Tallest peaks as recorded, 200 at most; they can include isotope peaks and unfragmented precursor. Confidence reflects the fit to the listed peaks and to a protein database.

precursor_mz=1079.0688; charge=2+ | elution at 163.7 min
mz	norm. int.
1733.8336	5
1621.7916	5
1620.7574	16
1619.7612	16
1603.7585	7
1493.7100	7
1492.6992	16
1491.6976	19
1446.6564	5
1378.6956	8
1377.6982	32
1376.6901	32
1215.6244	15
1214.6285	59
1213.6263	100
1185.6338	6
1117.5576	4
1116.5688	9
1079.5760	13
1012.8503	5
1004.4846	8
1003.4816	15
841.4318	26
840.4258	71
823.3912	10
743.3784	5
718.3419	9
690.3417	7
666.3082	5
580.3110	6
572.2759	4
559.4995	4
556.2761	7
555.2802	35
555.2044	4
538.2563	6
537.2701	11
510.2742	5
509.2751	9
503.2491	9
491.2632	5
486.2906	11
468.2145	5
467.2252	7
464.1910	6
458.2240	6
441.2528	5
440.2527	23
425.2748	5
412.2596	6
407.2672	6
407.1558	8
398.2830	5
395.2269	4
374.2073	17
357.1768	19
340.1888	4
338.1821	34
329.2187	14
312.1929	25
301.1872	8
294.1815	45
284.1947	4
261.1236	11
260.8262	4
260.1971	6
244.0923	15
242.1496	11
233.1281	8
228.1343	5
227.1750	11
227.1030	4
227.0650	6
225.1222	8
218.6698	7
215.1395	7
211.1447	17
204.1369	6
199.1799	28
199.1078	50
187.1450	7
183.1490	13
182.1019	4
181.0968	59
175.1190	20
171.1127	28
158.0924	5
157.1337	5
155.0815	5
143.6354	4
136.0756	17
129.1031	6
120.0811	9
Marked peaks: 175.1190 = y1 +R; 338.1821 = y2 +Y; 467.2252 = y3 +E; 580.3110 = y4 +L; 743.3784 = y5 +Y; 840.4258 = y6 +P; 1003.4816 = y7 +Y; 1116.5688 = y8 +L; 1213.6263 = y9 +P; 1376.6901 = y10 +Y; 1491.6976 = y11 +D; 1619.7612 = y12 +Q; 227.1750 = b2 +LL; 425.2748 = b4 +PT; 158.0924 = y1-NH3; 823.3912 = y6-NH3; 407.2672 = b4-H2O; 199.1799 = a2; 294.1815 = internal LPT-H2O; 312.1929 = internal LPT; 357.1768 = internal LQD; 374.2073 = internal YPL; 407.1558 = internal QDY; 440.2527 = internal PTLQ; 458.2240 = internal TLQD; 503.2491 = internal PYLE; 537.2701 = internal YPLY; 555.2802 = internal PTLQD; 718.3419 = internal PTLQDY; 136.0756 = immonium Y; 441.2528 = internal PTLQ 13C; 841.4318 = y6 13C; 1004.4846 = y7 13C; 1214.6285 = y9 13C; 1215.6244 = y9 13C2; 1377.6982 = y10 13C; 1378.6956 = y10 13C2; 1492.6992 = y11 13C; 1493.7100 = y11 13C2; 1620.7574 = y12 13C
Proposed peptide: LLPTLQDYPLYPYLEYR (firm, 99%)
Calculated monoisotopic mass: 2156.1194 Da
Matched intensity: 63%
Cleavages seen: 14 of 16
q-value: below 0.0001
Taxon: Proteus mirabilis
Measured neutral mass: 2156.123 Da

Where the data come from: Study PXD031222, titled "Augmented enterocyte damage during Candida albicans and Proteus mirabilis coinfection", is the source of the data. The study's record names Candida albicans and Proteus mirabilis HI4320. The sample: strain: HI4320; medium: KBM cell culture medium; treatment: none (unconditioned medium); time: 5 h. The digestion used trypsin. Instrument: Q Exactive HF.